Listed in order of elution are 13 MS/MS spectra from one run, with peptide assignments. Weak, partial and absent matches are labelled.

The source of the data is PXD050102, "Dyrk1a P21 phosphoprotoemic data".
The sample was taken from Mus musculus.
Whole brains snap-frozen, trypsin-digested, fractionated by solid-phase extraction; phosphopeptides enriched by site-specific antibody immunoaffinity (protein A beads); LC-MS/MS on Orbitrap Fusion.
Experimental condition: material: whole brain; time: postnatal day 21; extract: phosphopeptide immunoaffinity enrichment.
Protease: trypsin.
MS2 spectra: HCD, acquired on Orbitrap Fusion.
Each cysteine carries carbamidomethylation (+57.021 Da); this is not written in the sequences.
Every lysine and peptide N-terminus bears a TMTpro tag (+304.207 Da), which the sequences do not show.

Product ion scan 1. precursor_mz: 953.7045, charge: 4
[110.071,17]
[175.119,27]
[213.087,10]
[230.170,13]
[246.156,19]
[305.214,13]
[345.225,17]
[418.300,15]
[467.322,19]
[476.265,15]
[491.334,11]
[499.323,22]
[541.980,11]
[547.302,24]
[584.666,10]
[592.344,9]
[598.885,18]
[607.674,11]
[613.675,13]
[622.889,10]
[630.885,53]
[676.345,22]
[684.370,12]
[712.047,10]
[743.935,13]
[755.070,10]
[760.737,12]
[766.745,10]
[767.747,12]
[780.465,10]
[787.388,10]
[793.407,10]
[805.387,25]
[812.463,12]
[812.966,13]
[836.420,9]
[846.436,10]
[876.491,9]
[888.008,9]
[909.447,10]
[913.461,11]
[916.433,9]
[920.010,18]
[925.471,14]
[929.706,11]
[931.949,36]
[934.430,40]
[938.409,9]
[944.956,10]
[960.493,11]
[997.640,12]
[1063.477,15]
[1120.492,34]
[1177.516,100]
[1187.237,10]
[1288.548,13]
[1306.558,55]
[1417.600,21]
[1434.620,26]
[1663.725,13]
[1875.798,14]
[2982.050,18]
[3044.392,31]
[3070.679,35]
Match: LM[Oxidation]KPPS[Phospho]PEHQSPDTQQEGGEEEEAMVAR, near certain
Explained intensity: 60%; Measured neutral mass: 3810.789 Da; Order taken from the database: M2-K3, P4-S11, P12-D13, T14-Q15
Annotation: 175.119: y1 +R, 246.156: y2 +A, 345.225: y3 +V, 476.265: y4 +M, 547.302: y5 +A, 676.345: y6 +E, 805.387: y7 +E, 934.430: y8 +E, 1063.477: y9 +E, 1120.492: y10 +G, 1177.516: y11 +G, 1306.558: y12 +E, 1434.620: y13 +Q, 1663.725: y15 +TQ, 1875.798: y17 +PD, 938.409: y17^2, 418.300: b1 +L, 997.640: b3 +M[Oxidation]K, 499.323: b3^2, 1288.548: y12-18, 1417.600: y13-17, 630.885: b6-98^2, 743.935: b8-98^2, 812.463: b9-98^2, 876.491: b10-98^2, 920.010: b11-98^2, 213.087: internal-PD, 110.071: imm. H, 305.214: whole tag, 812.966: b9-98^2 13C

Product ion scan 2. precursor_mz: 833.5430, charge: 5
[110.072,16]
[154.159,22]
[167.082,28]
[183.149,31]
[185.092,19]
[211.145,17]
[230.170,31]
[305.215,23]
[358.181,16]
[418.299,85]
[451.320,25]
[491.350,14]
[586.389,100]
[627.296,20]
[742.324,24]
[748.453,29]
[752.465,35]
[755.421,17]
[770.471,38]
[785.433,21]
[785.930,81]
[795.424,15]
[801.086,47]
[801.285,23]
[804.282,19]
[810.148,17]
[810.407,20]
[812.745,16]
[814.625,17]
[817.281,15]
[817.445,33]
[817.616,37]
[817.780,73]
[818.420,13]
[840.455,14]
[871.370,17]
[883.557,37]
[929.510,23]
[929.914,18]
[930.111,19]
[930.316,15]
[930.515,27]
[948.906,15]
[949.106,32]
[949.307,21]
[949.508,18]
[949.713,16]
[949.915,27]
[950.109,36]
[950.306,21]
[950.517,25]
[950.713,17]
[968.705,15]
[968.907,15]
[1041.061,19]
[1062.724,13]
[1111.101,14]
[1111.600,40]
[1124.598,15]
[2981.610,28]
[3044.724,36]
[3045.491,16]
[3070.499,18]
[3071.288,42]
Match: LPAPSLPLM[Oxidation]M[Oxidation]EGNGNGHEHCS[Phospho]DCENEEDNSHNR, toss-up
Measured neutral mass: 4162.679 Da
Annotation: 627.296: y5, 742.324: y6 +D, 871.370: y7 +E, 418.299: b1 +L, 586.389: b3 +PA, 770.471: b5 +PS, 883.557: b6 +L, 752.465: b5-18, 358.181: internal-PLM[Oxidation], 110.072: imm. H, 305.215: whole tag

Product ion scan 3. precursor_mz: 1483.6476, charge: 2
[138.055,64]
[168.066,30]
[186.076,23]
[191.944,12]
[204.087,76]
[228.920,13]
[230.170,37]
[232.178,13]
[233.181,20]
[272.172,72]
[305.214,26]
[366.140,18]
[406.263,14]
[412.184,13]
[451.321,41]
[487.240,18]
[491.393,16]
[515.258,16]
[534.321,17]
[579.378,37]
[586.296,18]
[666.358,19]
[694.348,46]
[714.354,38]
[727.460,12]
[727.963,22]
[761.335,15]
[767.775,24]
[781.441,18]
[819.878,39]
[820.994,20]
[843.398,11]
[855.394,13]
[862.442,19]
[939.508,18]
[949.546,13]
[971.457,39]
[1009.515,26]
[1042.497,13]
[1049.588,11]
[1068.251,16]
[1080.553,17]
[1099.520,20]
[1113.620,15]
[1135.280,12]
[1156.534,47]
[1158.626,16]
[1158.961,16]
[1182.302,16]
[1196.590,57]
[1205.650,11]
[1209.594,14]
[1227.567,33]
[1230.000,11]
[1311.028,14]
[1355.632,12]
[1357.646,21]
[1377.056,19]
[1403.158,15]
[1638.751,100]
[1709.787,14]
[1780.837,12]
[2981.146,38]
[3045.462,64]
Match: TQCPAFAEM[Oxidation]SCS[Phospho]PCGTSDQK, likely; alternatively TQCPAFAEM[Oxidation]S[Phospho]CSPCGTSDQK, long shot
Positional isomers that this scan does not fully resolve.
Measured neutral mass: 2965.281 Da
Annotation for the leading candidate: 451.321: y1 +K, 579.378: y2 +Q, 781.441: y4 +SD, 939.508: y6 +GT, 1196.590: y8 +PC, 406.263: b1 +T, 534.321: b2 +Q, 694.348: b3 +C, 862.442: b5 +PA, 1009.515: b6 +F, 1080.553: b7 +A, 1209.594: b8 +E, 666.358: a3, 305.214: whole tag

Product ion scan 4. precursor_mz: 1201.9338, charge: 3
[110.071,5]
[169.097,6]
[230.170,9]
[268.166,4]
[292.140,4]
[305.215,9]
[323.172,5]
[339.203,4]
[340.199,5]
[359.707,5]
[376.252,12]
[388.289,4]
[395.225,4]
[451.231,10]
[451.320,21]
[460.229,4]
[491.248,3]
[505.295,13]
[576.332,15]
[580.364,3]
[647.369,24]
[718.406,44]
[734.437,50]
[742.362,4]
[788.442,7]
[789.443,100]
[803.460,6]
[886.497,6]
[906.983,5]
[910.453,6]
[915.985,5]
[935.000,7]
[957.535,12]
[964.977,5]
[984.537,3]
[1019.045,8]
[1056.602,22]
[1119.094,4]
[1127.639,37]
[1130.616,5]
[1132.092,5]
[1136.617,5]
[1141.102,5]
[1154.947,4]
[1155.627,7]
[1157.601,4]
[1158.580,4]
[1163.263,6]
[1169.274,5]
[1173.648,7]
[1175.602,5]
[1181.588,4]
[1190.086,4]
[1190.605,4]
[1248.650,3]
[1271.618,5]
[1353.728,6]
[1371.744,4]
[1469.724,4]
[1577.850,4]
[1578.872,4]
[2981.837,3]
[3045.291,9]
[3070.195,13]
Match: AEAAAAPAVAPGPAQPGHVS[Phospho]PTPATTS[Phospho]PGEK, very likely
Explained intensity: 75%; Measured neutral mass: 3602.780 Da; Order taken from the database: P11-Q15, P16-H18, P21-T22, P23-S27, P28-G29
Annotation: 451.320: y1 +K, 580.364: y2 +E, 734.437: y4 +PG, 1271.618: y9, 1469.724: y11 +PT, 376.252: b1 +A, 505.295: b2 +E, 576.332: b3 +A, 647.369: b4 +A, 718.406: b5 +A, 789.443: b6 +A, 886.497: b7 +P, 957.535: b8 +A, 1056.602: b9 +V, 1127.639: b10 +A, 1577.850: b15, 935.000: b18^2 +PGH, 984.537: b19^2 +V, 803.460: y5-98, 1173.648: y9-98, 1371.744: y11-98, 964.977: y16-98^2, 1190.086: y21-98^2, 1019.045: b20-98^2, 1158.580: b22-17^2, 1169.274: precursor-98^3, 169.097: internal-AP, 268.166: internal-PAV, 292.140: internal-PGH, 323.172: internal-APGP, 339.203: internal-APAV, 451.231: internal-PGPAQ, 110.071: imm. H, 305.215: whole tag

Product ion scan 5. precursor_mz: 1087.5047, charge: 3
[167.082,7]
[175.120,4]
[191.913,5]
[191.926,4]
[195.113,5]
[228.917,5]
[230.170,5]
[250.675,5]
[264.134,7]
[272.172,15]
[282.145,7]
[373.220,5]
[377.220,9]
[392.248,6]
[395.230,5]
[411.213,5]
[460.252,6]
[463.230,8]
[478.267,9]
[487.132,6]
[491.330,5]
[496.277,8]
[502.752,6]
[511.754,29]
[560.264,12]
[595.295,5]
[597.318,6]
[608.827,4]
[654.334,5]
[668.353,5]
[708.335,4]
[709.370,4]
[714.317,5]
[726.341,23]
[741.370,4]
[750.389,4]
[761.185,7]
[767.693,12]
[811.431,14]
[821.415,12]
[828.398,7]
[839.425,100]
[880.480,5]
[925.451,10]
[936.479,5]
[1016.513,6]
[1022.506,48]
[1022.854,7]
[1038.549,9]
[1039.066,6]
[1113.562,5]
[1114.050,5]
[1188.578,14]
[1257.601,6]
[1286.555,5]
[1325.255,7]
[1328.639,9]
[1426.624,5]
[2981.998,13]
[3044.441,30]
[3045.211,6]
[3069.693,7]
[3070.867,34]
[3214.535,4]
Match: SSCSLPPSLTTSTLAS[Phospho]PS[Phospho]PPSSGHSTPR, likely; alternatively SSCSLPPS[Phospho]LTTSTLASPS[Phospho]PPSSGHSTPR, long shot
Positional isomers that this scan does not fully resolve.
Measured neutral mass: 3259.492 Da
Annotation for the leading candidate: 175.120: y1 +R, 272.172: y2 +P, 373.220: y3 +T, 460.252: y4 +S, 654.334: y6 +GH, 741.370: y7 +S, 828.398: y8 +S, 925.451: y9 +P, 463.230: y9^2, 1022.506: y10 +P, 511.754: y10^2, 1286.555: y12 +PS[Phospho], 392.248: b1 +S, 726.341: b4 +SCS, 839.425: b5 +L, 936.479: b6 +P, 502.752: y10-18^2, 1188.578: y12-98, 1426.624: y14-98, 708.335: b4-18, 821.415: b5-18, 811.431: a5, 195.113: internal-PP, 264.134: internal-PPS-18, 282.145: internal-PPS, 395.230: internal-SLPP, 496.277: internal-PPSLT

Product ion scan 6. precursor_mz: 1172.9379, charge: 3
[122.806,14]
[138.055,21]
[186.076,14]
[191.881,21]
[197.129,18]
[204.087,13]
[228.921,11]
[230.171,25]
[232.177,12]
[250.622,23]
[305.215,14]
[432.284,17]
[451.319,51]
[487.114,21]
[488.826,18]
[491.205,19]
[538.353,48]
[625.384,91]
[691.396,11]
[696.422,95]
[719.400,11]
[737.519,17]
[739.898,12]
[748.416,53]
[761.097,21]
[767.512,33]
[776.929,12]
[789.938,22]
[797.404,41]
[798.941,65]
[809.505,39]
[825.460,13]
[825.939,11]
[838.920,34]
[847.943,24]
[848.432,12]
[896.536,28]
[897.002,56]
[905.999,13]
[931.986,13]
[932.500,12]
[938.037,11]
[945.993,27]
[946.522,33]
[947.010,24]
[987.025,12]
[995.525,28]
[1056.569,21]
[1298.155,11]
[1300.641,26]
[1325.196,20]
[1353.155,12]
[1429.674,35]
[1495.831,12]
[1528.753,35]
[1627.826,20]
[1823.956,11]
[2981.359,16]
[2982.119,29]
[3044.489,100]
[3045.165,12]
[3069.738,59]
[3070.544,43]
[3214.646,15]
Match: KGS[Phospho]ISSTQDTPVVVEEDCSLASSK, very likely
Explained intensity: 35%; Measured neutral mass: 3515.792 Da; Order taken from the database: G2-T10, P11-V12, E16-D17
Annotation: 451.319: y1 +K, 538.353: y2 +S, 625.384: y3 +S, 696.422: y4 +A, 809.505: y5 +L, 896.536: y6 +S, 1056.569: y7 +C, 1300.641: y9 +ED, 1429.674: y10 +E, 1528.753: y11 +V, 1627.826: y12 +V, 1823.956: y14 +PV, 737.519: b1 +K, 432.284: b3-98^2, 488.826: b4-98^2, 838.920: b10-17^2, 305.215: whole tag

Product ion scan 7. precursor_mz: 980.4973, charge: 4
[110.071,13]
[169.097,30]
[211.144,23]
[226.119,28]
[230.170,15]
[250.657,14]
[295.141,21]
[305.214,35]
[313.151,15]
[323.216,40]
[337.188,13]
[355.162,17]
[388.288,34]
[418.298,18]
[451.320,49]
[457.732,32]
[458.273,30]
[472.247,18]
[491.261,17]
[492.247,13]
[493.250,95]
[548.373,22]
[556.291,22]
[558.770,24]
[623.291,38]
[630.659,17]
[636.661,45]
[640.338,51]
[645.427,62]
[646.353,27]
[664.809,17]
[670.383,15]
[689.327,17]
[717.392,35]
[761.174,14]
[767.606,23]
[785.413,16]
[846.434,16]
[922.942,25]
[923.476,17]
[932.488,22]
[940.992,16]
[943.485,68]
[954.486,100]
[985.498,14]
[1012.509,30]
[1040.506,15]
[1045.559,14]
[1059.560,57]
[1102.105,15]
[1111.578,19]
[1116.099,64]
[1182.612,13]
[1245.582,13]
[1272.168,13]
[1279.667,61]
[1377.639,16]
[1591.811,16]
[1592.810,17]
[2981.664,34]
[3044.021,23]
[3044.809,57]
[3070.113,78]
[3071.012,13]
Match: LHDDEAMETEKPLLPSQPAVS[Phospho]PQASTPVSR, likely; alternatively LHDDEAMETEKPLLPS[Phospho]QPAVSPQASTPVSR, long shot
Positional isomers that this scan does not fully resolve.
Measured neutral mass: 3917.960 Da
Annotation for the leading candidate: 458.273: y4, 646.353: y6 +ST, 717.392: y7 +A, 418.298: b1 +L, 670.383: b3 +HD, 785.413: b4 +D, 457.732: b5^2 +E, 985.498: b6 +A, 493.250: b6^2, 558.770: b7^2 +M, 1245.582: b8 +E, 623.291: b8^2, 954.486: b11^2 +TEK, 636.661: b11^3, 1059.560: b13^2 +PL, 1116.099: b14^2 +L, 1272.168: b17^2 +PSQ, 664.809: b9-18^2, 1592.810: b23-18^2, 295.141: internal-PSQ-18, 313.151: internal-PSQ, 110.071: imm. H, 305.214: whole tag

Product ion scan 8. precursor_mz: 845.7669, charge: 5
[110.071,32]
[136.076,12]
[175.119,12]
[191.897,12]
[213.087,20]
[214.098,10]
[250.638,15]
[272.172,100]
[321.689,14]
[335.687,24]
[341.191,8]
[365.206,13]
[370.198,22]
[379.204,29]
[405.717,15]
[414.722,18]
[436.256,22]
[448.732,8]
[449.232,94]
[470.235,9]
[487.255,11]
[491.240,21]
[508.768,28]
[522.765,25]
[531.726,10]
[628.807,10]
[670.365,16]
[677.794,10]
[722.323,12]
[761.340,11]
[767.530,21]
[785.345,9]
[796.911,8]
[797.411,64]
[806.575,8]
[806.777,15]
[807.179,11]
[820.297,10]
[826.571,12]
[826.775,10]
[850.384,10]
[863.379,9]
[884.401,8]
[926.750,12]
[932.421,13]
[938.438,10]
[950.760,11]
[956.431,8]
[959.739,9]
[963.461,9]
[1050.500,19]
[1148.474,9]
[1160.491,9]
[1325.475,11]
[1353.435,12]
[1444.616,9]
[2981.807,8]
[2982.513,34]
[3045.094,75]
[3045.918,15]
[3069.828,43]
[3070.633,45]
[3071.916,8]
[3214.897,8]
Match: MPHSAS[Phospho]FPDVDTTSNYHAQDYGSALSLQDHES[Phospho]PR, likely; alternatively MPHS[Phospho]ASFPDVDTTSNYHAQDYGSALSLQDHES[Phospho]PR, long shot
Positional isomers that this scan does not fully resolve.
Measured neutral mass: 4223.798 Da
Annotation for the leading candidate: 175.119: y1 +R, 272.172: y2 +P, 820.297: y6, 1148.474: y9 +SLQ, 436.256: b1 +M, 670.365: b3 +PH, 335.687: b3^2, 379.204: b4^2 +S, 414.722: b5^2 +A, 677.794: b9^2, 341.191: y3-98, 470.235: y4-98, 722.323: y6-98, 850.384: y7-98, 963.461: y8-98, 1050.500: y9-98, 370.198: b4-18^2, 405.717: b5-18^2, 449.232: b6-98^2, 522.765: b7-98^2, 628.807: b9-98^2, 213.087: internal-PD, 110.071: imm. H, 136.076: imm. Y

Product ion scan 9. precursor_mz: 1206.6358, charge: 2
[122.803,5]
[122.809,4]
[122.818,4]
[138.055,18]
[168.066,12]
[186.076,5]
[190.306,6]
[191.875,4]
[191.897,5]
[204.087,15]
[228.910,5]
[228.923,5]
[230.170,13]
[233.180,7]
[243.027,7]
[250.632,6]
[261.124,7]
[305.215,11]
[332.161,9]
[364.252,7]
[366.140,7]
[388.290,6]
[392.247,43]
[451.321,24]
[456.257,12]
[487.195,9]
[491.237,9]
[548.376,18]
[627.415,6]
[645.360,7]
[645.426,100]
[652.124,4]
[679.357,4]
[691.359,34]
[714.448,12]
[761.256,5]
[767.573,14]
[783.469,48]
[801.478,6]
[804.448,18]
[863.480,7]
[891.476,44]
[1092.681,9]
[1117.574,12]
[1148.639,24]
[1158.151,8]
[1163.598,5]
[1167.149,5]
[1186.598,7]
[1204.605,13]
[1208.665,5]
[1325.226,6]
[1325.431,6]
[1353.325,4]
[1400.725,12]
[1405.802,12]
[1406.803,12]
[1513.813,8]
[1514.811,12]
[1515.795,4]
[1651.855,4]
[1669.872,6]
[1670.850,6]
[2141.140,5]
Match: SPSDLSPESPVLSS[Phospho]PPK, very likely
Explained intensity: 52%; Measured neutral mass: 2411.257 Da; Order taken from the database: P2-D4, P7-E8, P10-V11, S13-S14
Annotation: 451.321: y1 +K, 548.376: y2 +P, 645.426: y3 +P, 1208.665: y8, 392.247: b1 +S, 691.359: b4 +PSD, 804.448: b5 +L, 891.476: b6 +S, 1117.574: b8 +PE, 1204.605: b9 +S, 1400.725: b11 +PV, 1513.813: b12 +L, 627.415: y3-18, 714.448: y4-98, 801.478: y5-98, 1186.598: b9-18, 1669.872: b14-98, 364.252: a1, 863.480: a6, 305.215: whole tag, 1514.811: b12 13C

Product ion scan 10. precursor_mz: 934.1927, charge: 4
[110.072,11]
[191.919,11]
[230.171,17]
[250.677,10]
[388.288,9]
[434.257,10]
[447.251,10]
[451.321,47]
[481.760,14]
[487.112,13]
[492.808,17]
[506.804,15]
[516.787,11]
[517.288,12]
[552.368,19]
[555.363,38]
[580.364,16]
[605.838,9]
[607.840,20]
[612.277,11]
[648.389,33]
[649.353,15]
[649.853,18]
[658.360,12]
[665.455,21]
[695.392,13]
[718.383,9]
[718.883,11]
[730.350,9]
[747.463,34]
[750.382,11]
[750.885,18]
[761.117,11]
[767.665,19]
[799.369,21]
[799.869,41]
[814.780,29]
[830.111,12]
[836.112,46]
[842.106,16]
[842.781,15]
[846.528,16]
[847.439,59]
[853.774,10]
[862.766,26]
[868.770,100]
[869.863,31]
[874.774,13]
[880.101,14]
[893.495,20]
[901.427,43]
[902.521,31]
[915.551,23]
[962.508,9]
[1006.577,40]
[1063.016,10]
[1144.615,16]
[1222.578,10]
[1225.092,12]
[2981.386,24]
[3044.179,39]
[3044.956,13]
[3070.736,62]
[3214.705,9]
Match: TLEVVS[Phospho]PSQSVTGSAGHTPYYQS[Phospho]PTDEK, very likely
Explained intensity: 19%; Measured neutral mass: 3732.742 Da; Order taken from the database: T1-E3, S6-S23, P24-T25
Annotation: 451.321: y1 +K, 580.364: y2 +E, 695.392: y3 +D, 893.495: y5 +PT, 447.251: y5^2, 648.389: b3 +TLE, 747.463: b4 +V, 846.528: b5 +V, 962.508: y6-98, 481.760: y6-98^2, 1063.016: y17-98^2, 915.551: b6-98, 110.072: imm. H

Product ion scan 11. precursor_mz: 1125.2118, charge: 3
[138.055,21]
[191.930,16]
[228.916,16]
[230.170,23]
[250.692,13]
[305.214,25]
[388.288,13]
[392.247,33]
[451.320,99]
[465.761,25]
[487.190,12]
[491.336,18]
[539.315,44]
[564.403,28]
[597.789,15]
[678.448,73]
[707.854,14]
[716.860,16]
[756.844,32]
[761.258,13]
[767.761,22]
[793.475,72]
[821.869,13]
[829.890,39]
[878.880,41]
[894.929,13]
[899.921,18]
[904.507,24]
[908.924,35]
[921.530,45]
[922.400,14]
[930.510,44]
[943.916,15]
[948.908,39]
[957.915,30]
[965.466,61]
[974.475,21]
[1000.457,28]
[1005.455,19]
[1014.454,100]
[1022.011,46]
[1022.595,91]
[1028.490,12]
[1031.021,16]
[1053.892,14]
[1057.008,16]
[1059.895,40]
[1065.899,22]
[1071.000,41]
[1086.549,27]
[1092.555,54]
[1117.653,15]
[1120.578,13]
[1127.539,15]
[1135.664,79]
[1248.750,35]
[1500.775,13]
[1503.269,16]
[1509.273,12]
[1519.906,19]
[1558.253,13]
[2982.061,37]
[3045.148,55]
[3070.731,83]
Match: SFPS[Phospho]RS[Phospho]PSQGDEDSALILTQDNLK, likely; alternatively SFPSRS[Phospho]PS[Phospho]QGDEDSALILTQDNLK, long shot; alternatively SFPS[Phospho]RSPS[Phospho]QGDEDSALILTQDNLK, long shot
Positional isomers that this scan does not fully resolve.
Measured neutral mass: 3372.614 Da
Annotation for the leading candidate: 451.320: y1 +K, 564.403: y2 +L, 678.448: y3 +N, 793.475: y4 +D, 921.530: y5 +Q, 1135.664: y7 +LT, 1248.750: y8 +I, 1519.906: y11 +SAL, 392.247: b1 +S, 539.315: b2 +F, 904.507: y5-17, 1117.653: y7-18, 1028.490: b6-98, 756.844: b11-98^2, 878.880: b13-98^2, 922.400: b14-98^2, 957.915: b15-98^2, 1014.454: b16-98^2, 1071.000: b17-98^2, 1127.539: b18-98^2, 1092.555: precursor-98^3, 305.214: whole tag

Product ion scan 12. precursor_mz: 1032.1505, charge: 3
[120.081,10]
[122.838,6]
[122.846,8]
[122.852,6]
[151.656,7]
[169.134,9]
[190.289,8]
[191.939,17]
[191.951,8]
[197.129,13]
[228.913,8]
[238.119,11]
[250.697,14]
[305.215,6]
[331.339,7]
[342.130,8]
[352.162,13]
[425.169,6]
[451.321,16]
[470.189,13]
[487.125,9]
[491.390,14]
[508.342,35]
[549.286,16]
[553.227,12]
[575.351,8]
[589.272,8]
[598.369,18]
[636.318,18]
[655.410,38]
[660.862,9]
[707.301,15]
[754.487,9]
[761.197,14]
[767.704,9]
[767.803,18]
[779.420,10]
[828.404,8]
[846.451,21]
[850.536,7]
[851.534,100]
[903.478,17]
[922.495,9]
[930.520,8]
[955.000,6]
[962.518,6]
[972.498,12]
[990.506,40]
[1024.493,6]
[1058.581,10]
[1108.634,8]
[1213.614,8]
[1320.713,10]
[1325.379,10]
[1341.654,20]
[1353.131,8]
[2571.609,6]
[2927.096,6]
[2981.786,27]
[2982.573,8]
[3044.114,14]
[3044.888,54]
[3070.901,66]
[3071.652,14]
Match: EDSPLGSPGS[Phospho]QPGT[Phospho]PDEQPVFGK, very likely; alternatively EDSPLGS[Phospho]PGSQPGT[Phospho]PDEQPVFGK, long shot
Positional isomers that this scan does not fully resolve.
Explained intensity: 48%; Measured neutral mass: 3093.430 Da; Order taken from the database: E1-D2, P4-L5, P8-Q11, P12-T14, P15-D16, E17-Q18
Annotation for the leading candidate: 451.321: y1 +K, 508.342: y2 +G, 655.410: y3 +F, 754.487: y4 +V, 851.534: y5 +P, 1108.634: y7 +EQ, 1320.713: y9 +PD, 660.862: y9^2, 828.404: y12^2 +PGT[Phospho], 549.286: b2 +ED, 636.318: b3 +S, 846.451: b5 +PL, 903.478: b6 +G, 990.506: b7 +S, 779.420: y12-98^2, 972.498: b7-18, 1213.614: b10-98, 1341.654: b11-98, 962.518: a7, 169.134: internal-PV-28, 197.129: internal-PV, 342.130: internal-PDE, 470.189: internal-PDEQ, 120.081: imm. F, 305.215: whole tag

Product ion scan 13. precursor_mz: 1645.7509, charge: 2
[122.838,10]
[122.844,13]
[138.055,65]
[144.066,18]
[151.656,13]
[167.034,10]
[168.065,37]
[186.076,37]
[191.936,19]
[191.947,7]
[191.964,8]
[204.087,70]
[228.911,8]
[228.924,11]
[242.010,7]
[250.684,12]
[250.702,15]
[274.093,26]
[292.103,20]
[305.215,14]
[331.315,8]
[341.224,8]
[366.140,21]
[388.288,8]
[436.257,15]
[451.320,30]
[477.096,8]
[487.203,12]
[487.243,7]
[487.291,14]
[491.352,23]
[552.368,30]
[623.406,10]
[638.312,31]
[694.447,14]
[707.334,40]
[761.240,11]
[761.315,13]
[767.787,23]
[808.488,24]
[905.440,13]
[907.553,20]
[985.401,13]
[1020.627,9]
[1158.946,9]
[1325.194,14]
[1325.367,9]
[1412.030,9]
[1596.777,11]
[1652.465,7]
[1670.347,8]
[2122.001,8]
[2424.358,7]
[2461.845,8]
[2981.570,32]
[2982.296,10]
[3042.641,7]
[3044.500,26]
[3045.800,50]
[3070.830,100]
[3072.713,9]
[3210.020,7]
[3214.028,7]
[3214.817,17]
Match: MSDS[Phospho]PTPCSGSSFEDTEALVNAATK, very likely
Explained intensity: 23%; Measured neutral mass: 3289.487 Da; Order taken from the database: S2-D3, S4-A18
Annotation: 451.320: y1 +K, 552.368: y2 +T, 623.406: y3 +A, 694.447: y4 +A, 808.488: y5 +N, 907.553: y6 +V, 1020.627: y7 +L, 436.257: b1 +M, 638.312: b3 +SD, 707.334: b4-98, 905.440: b6-98, 985.401: b6-18, 1596.777: precursor-98^2, 305.215: whole tag